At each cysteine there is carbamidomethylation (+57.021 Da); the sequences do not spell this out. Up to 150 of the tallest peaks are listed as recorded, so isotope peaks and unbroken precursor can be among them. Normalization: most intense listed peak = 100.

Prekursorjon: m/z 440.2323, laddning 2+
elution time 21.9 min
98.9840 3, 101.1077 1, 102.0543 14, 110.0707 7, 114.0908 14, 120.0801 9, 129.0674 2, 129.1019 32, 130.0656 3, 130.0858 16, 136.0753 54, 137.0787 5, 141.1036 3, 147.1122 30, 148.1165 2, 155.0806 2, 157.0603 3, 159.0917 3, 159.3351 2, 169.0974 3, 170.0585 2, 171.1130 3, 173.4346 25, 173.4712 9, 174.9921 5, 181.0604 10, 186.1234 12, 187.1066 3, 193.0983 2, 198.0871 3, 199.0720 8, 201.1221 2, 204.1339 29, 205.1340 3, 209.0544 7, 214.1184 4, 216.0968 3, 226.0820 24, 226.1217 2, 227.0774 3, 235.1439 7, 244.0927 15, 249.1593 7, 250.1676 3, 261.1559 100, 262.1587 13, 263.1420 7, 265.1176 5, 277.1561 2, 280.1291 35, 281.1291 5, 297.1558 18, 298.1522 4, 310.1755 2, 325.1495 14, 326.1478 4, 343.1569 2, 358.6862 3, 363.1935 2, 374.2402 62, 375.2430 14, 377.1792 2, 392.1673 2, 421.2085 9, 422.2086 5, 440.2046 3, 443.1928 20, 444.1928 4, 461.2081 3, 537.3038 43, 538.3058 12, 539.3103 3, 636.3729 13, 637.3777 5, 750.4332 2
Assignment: ENVYLGGK
Confidence: 50%
Not ruled out: ENVYIGGK (50%)
Fragment assignments (best match):
| m/z | ion |
|---|---|
| 147.1122 | y1 |
| 204.1339 | y2 |
| 261.1559 | y3 |
| 374.2402 | y4 |
| 537.3038 | y5 |
| 636.3729 | y6 |
| 244.0927 | b2 |
| 343.1569 | b3 |
| 129.1019 | y1-H2O |
| 130.0858 | y1-NH3 |
| 186.1234 | y2-H2O |
| 187.1066 | y2-NH3 |
| 310.1755 | y6-NH3^2 |
| 226.0820 | b2-H2O |
| 325.1495 | b3-H2O |
| 102.0543 | a1 |
| 216.0968 | a2 |
| 171.1130 | int(LG) |
| 214.1184 | int(NV) |
| 249.1593 | int(YL-CO) |
| 277.1561 | int(YL) |
| 377.1792 | int(NVY) |
| 101.1077 | immonium K |
| 136.0753 | immonium Y |
| 137.0787 | immonium Y+i |
| 148.1165 | y1+i |
| 262.1587 | y3+i |
| 375.2430 | y4+i |
| 538.3058 | y5+i |
| 539.3103 | y5+2i |
| 637.3777 | y6+i |

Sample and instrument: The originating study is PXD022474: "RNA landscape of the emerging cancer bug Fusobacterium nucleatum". The sample was obtained from Fusobacterium nucleatum subsp. nucleatum ATCC 23726. Conditions of this sample: strain: ATCC 23726. The protein sample was treated with trypsin for digestion. MS2 spectra: HCD, acquired on Orbitrap Fusion.